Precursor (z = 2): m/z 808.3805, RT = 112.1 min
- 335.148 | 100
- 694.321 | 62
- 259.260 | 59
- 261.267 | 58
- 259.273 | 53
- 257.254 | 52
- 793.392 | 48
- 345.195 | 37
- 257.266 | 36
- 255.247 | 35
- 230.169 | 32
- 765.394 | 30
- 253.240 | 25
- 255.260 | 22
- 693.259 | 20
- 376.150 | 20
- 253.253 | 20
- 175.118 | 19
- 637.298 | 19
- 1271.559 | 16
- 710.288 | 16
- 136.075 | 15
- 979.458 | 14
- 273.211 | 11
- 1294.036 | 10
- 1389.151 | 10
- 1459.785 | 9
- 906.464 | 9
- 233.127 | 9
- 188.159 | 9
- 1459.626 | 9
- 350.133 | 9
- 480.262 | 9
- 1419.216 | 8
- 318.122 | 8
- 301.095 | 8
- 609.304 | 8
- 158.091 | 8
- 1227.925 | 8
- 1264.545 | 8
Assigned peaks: 175.118 y1, 335.148 y2, 710.288 y5, 979.458 y8, 1271.559 y10, 345.195 b1, 637.298 b3, 694.321 b4, 793.392 b5, 906.464 b6, 158.091 y1-NH3, 318.122 y2-NH3, 693.259 y5-NH3, 480.262 a2, 609.304 a3, 765.394 a5, 350.133 int(YEG), 376.150 int(PYD), 136.075 imm(Y), 230.169 whole tag
Peptide call: (tmt)-DYEGVIPYDC(cam)R
Posterior probability: 0.99
Calculated monoisotopic mass: 1614.7551 Da
Matched intensity: 52%
Cleavages seen: 7 of 10
Protein's organism: Mytilus galloprovincialis
Precursor neutral mass: 1614.746 Da
Peptide ends: one end was not made by the enzyme
Residues whose order the peaks leave open: Y2-E3, P7-D9

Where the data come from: Organism of origin: Mytilus galloprovincialis. Conditions of this sample: material: oocytes; multiplexed conditions: seawater control, DMSO 1.5 M, ethylene glycol 1.5 M, each cryoprotectant with flash freezing or monitored slow freezing; fraction: 1. Cleavage enzyme: trypsin. The mass spectrometer used for acquisition was LTQ Orbitrap Elite.